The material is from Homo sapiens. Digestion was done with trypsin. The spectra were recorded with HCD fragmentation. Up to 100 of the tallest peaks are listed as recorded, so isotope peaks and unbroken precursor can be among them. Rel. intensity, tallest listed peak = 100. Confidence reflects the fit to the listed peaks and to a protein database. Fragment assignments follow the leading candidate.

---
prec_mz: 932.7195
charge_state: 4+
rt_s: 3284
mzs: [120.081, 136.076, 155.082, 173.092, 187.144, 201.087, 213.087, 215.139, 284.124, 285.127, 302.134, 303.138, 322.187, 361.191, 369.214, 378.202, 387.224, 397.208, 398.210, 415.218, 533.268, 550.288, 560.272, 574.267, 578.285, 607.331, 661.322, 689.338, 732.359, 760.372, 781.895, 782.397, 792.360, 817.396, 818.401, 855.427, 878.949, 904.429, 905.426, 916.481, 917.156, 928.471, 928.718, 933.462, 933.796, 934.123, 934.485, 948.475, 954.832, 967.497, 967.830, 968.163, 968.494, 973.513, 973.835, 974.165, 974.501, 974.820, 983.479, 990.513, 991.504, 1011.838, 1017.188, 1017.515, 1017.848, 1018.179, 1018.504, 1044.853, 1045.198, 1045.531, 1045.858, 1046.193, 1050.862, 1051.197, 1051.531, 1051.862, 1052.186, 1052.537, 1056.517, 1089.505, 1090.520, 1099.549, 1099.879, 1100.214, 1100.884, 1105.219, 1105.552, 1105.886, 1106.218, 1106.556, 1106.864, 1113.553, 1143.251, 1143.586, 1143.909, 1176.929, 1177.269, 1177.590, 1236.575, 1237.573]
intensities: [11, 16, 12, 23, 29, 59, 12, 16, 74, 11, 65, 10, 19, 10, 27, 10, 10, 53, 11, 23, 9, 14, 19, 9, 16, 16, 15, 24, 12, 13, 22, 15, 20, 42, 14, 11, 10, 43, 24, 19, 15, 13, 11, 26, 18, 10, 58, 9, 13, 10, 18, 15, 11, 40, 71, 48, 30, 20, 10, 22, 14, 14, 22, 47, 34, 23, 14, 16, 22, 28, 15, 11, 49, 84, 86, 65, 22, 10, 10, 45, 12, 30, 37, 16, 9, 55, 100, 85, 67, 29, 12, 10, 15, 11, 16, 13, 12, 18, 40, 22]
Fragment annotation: 1105.552 y26^3 iso1, 1051.531 y25^3 iso2, 1105.886 y26^3 iso2, 1051.197 y25^3 iso1, 284.124 b3-H2O, 1106.218 y26^3 iso3, 1051.862 y25^3 iso3, 302.134 b3, 201.087 b2, 1105.219 y26^3, 397.208 b4-H2O, 1050.862 y25^3, 1017.515 y24^3 iso1, 1017.848 y24^3 iso2, 173.092 a2, 1018.179 y24^3 iso3, 415.218 b4, 1017.188 y24^3, 792.360 b7-H2O, 322.187 y2, 560.272 b5-H2O, 607.331 y4, 578.285 b5, 136.076 immonium Y, 661.322 b6-H2O, 550.288 a5, 928.471 prec-NH3^4, 285.127 b3-H2O iso1, 398.210 b4-H2O iso1, 928.718 prec-NH3^4 iso1, 120.081 immonium F, 387.224 a4, 378.202 int. TLY, 303.138 b3 iso1
Shortlist:
* AETLYTMGDFEFALVFYHRGYKLRPDREFR (fairly high, 90%)
Modified residues: none
Precursor error: +2.2 ppm
Intensity explained: 48%
Organism: Homo sapiens